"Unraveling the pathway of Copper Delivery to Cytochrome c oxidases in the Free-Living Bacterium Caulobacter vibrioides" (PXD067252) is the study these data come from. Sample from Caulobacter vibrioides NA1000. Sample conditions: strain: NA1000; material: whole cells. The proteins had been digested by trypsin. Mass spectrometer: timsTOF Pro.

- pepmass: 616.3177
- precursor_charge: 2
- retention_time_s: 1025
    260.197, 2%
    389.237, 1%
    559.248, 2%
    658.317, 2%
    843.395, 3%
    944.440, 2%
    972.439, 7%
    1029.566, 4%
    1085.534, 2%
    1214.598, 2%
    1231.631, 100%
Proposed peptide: SDRAEVGQELK [99%]
Mods: none; Chemical formula: C50H86N16O20; Calculated monoisotopic mass: 1230.6204 Da; Error: +0.3 ppm; Intensity explained: 99%; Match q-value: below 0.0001; From protein: Cbb3-type cytochrome c oxidase subunit (ccoP, A0A0H3C806); Protein's organism: Caulobacter vibrioides; Measured neutral mass: 1230.621 Da; Residues the ladder does not order: S1-D2, R3-E5, G7-Q8
Marked peaks: 1231.631 precursor, 972.439 b9, 1029.566 y9, 843.395 b8, 944.440 a9, 260.197 y2, 1085.534 b10, 559.248 b5, 658.317 b6, 389.237 y3